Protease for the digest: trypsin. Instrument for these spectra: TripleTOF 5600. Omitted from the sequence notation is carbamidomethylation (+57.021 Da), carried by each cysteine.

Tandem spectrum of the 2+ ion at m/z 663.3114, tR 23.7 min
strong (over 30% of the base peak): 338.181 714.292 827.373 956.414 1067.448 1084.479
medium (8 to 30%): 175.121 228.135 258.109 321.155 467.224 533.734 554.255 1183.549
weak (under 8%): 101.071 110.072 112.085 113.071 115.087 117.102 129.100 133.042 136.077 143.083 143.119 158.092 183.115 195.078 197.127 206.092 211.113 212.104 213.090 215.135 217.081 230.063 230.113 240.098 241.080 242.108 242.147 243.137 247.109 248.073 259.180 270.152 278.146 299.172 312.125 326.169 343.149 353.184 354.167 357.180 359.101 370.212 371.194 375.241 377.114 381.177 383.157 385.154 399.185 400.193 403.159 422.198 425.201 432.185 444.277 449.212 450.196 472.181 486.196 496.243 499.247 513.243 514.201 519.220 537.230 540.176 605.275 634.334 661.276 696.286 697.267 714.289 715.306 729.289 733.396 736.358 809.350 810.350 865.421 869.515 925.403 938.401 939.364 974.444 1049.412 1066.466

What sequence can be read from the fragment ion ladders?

For precursor m/z 663.3114 and charge 2+: neutral mass 1324.608 Da.

y ions: C-terminus first, starting mass water plus a proton (19.018):
y1 175.121: +156.103 = R
y2 338.181: +163.060 = Y
y3 467.224: +129.043 = E
y4 554.255: +87.031 = S
y5 714.289: +160.034 = C(+57.02)
y6 827.373: +113.084 = L/I
y7 956.414: +129.041 = E
y8 1084.479: +128.065 = Q
y9 1183.549: +99.070 = V
From the final y ion to the full peptide (MH+): 142.07 = possibly A + A

b series | from N-terminus | start H+ (1.007):
b2 143.083: +142.076 = possibly A + A
b3 242.147: +99.064 = V
b4 370.212: +128.065 = Q
b5 499.247: +129.035 = E

Combined: <gap 142.076>VQELCSEYR. These steps give only the mass of each gap. Mass does not tell L from I, so L stands for either.

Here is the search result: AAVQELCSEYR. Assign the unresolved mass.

142.076 Da is AA, whose residues add up to 142.074.
Total: 1324.608 Da calculated, 1324.608 Da from the precursor.

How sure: 0.99
Fragment ions:
175.121	y1
338.181	y2
467.224	y3
554.255	y4
714.289	y5
827.373	y6
956.414	y7
1084.479	y8
1183.549	y9
143.083	b2
242.147	b3
370.212	b4
499.247	b5
158.092	y1-17
321.155	y2-17
449.212	y3-18
450.196	y3-17
537.230	y4-17
696.286	y5-18
697.267	y5-17
809.350	y6-18
810.350	y6-17
938.401	y7-18
1066.466	y8-18
1067.448	y8-17
533.734	y8-18^2+
353.184	b4-17
115.087	a2
217.081	int SE
228.135	int VQ
230.113	int QE-28
240.098	int QE-18
248.073	int CS
258.109	int QE
299.172	int AVQ
357.180	int VQE
359.101	int CSE-18
371.194	int QEL
377.114	int CSE
540.176	int CSEY
101.071	imm(Q)
112.085	imm(R-17)
133.042	imm(C(cam))
136.077	imm(Y)